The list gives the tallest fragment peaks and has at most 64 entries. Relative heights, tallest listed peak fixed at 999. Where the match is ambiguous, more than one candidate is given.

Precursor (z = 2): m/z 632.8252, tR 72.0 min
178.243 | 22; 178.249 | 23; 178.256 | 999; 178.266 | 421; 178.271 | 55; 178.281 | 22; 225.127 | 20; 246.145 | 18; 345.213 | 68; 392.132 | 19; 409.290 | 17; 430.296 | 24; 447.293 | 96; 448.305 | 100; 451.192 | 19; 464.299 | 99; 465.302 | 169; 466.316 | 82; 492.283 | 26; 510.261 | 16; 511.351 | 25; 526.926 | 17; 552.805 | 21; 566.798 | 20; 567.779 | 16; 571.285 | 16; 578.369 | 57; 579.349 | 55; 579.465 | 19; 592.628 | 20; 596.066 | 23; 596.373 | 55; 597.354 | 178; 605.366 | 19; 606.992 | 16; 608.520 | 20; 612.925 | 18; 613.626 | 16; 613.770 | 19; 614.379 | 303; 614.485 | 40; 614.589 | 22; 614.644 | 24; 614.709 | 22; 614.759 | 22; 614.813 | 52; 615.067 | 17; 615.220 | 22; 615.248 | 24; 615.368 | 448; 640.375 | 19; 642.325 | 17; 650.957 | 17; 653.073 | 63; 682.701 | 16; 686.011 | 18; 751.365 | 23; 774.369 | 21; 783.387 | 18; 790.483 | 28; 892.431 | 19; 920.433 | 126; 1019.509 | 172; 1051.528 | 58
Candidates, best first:
1. (+42.01)-SSEEGKLFVGGL, 90%
Mods: acetylation on the N-terminus | Chemical formula: C56H89N13O20 | Theoretical neutral mass: 1263.6347 Da | Matched intensity: 10% | Residues whose order the peaks leave open: S1-E4, G5-K6, G10-L12
Annotation: {"y3": 246.145, "y4": 345.213, "y5": 492.283, "y6": 605.366, "y8": 790.483, "b8": 920.433, "b9": 1019.509, "b9++": 510.261}

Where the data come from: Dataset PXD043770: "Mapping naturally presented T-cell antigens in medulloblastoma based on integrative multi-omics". Organism of origin: Homo sapiens. Immunopeptidomics atlas of medulloblastoma: HLA class I and class II peptides were immunoprecipitated from tumors of patients and sequenced by LC-MS/MS to find tumor-associated antigens, compared against a benign immunopeptidome database and integrated with transcriptomic and epigenetic data. Each tumor gives HLA class I and, for some, class II eluates, often with repeated injections. The sample: material: brain tumor tissue; clinical group: medulloblastoma; extract: HLA class I immunoprecipitation (W6/32). The analysis was done without digesting the sample with a protease. Spectra from Orbitrap Fusion Lumos, fragmentation method CID.